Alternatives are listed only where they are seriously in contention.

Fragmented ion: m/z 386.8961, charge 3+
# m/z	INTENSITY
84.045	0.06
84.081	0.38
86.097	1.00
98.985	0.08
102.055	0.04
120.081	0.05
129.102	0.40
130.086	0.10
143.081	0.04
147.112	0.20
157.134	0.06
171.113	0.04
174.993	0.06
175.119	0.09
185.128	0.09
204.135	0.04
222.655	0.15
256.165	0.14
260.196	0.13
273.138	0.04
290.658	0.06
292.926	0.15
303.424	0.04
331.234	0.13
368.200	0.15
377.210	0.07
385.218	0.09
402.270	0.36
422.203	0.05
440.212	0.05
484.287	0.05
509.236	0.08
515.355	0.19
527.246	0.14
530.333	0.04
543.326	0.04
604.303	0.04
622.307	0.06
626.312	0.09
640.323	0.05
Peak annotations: 147.112 (y1 +K) | 260.196 (y2 +L) | 331.234 (y3 +A) | 402.270 (y4 +A) | 515.355 (y5 +L) | 129.102 (y1-H2O) | 130.086 (y1-NH3) | 440.212 (b4-H2O) | 527.246 (b5-H2O) | 626.312 (b6-H2O) | 102.055 (a1) | 143.081 (internal AA) | 157.134 (internal LA-CO) | 185.128 (internal LA) | 256.165 (internal LAA) | 84.045 (immonium E-H2O) | 84.081 (immonium K-NH3) | 86.097 (immonium L/I)
Peptide: EAKESVLAALK - almost certain
Modifications: none
Elemental formula: C51H91N13O17
Theoretical neutral mass: 1157.6656 Da
Precursor mass error: +0.8 ppm
Explained intensity: 70%
Backbone bonds with an ion: 5 of 10
From protein: Glutamyl-tRNA(Gln) amidotransferase subunit A (gatA, A0ABM5LTF3)
Neutral mass: 1157.666 Da

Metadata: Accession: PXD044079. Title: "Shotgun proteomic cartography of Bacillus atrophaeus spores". Organism: Bacillus atrophaeus ATCC 9372. The sample: strain: ATCC 9372; material: spores; extract: SDS-PAGE single band, trypsin digest. Protein cleavage by trypsin. MS used: Q Exactive HF.